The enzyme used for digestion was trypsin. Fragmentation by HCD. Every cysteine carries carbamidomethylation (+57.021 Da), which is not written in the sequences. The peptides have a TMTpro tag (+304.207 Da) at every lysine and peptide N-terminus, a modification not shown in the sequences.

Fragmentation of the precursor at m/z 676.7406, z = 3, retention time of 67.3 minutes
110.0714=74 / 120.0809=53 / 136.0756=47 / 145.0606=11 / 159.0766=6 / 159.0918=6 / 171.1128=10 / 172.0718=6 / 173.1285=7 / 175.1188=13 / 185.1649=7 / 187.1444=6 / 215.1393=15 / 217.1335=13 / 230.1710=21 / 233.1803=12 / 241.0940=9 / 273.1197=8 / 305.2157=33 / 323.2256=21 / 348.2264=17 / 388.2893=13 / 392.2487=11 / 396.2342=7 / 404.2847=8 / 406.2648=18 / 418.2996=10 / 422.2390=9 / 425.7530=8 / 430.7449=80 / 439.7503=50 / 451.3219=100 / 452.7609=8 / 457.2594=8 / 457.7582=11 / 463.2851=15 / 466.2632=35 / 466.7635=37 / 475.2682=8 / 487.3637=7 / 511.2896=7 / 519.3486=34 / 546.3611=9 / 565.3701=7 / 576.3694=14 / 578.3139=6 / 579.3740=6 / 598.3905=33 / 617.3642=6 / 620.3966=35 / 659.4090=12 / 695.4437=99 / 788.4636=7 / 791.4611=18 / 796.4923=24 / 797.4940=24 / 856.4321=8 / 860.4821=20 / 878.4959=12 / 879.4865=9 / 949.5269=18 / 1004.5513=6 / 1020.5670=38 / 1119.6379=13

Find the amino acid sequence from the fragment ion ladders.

The precursor ion (m/z 676.7406, charge 3+) has a neutral mass of 2027.200 Da.

Series: y; read from: C-terminus; start: water plus a proton (19.018):
y1 451.3219: +432.3041 = K(+304.21)
y2 598.3905: +147.0686 = F
y3 695.4437: +97.0532 = P
y4 796.4923: +101.0486 = T
From the last y ion to the whole peptide (MH+): 1231.71 = a stretch of undetermined residues

The b-ion series, read from the N-terminus, with a start of 1.007 (one proton):
b1 406.2648: +405.2575 = T with the terminal +304.21
b2 519.3486: +113.0838 = L/I
b3 620.3966: +101.0480 = T
b5 791.4611: +171.0645 = a mass that would fit G + N
b6 878.4959: +87.0348 = S
b7 949.5269: +71.0310 = A
b8 1020.5670: +71.0401 = A
b9 1119.6379: +99.0709 = V

Between the cleavages of b 1119.6379 and y 796.4923, by the precursor mass: 113.08 = L/I

These steps get as far as TLT(171.0645 Da)SAAVLTPFK, leaving the gaps open. Each L may be isoleucine.

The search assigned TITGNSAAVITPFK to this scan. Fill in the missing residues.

- GN: calculated 171.064, observed 171.0645
The whole peptide comes to 2027.191 Da, against 2027.200 measured.

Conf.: confident
Peak assignments: 120.0809 = imm(F) | 159.0766 = int(TG) | 171.1128 = int(AV) | 172.0718 = int(GN) | 187.1444 = int(IT-CO) | 215.1393 = int(IT) | 273.1197 = int(TGN) | 305.2157 = whole tag | 348.2264 = y3^2+ | 406.2648 = b1 | 451.3219 = y1 | 519.3486 = b2 | 598.3905 = y2 | 620.3966 = b3 | 659.4090 = b4-H2O | 695.4437 = y3 | 791.4611 = b5 | 796.4923 = y4 | 797.4940 = y4 isotope | 860.4821 = b6-H2O | 878.4959 = b6 | 949.5269 = b7 | 1020.5670 = b8 | 1119.6379 = b9